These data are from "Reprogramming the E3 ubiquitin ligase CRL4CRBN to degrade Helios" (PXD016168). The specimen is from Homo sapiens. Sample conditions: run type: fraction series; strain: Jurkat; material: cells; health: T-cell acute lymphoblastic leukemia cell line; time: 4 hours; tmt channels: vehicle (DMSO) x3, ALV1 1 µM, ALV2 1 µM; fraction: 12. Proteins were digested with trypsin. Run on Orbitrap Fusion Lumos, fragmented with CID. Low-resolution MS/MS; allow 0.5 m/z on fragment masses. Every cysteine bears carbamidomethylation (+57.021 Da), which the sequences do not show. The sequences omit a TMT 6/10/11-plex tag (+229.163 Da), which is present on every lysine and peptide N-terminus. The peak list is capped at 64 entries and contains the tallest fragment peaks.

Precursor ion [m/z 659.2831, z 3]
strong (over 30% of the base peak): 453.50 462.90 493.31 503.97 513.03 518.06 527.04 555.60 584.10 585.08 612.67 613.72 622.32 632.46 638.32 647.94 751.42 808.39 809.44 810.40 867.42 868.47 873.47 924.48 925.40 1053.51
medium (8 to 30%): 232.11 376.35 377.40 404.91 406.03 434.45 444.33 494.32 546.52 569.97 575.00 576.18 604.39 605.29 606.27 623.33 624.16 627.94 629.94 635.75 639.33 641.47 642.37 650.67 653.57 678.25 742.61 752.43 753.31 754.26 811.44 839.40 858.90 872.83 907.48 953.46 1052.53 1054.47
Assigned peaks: 232.11 [y2], 493.31 [y4], 753.31 [y6], 810.40 [y7], 867.42 [y8], 434.45 [y8++], 924.48 [y9], 462.90 [y9++], 585.08 [y11++], 1052.53 [b8], 527.04 [b8++], 555.60 [b9++], 584.10 [b10++], 612.67 [b11++], 872.83 [b15++], 546.52 [b9-H2O++], 575.00 [b10-H2O++], 622.32 [y5 or b4], 678.25 [y13++ or b12++], 751.42 [b5 or y14++], 808.39 [b6 or y16++], 653.57 [precursor-H2O+++], 494.32 [y4 isotope], 754.26 [y6 isotope], 811.44 [y7 isotope]
Possible peptides:
1) MGGM[+15.9949]EGPFGGGMENM[+15.9949]GR	0.50
2) M[+15.9949]GGMEGPFGGGMENM[+15.9949]GR	0.40
3) M[+15.9949]GGMEGPFGGGM[+15.9949]ENMGR	0.05
From protein: Heterogeneous nuclear ribonucleoprotein M (HNRNPM, P52272)
Organism: Homo sapiens
Measured neutral mass: 1974.827 Da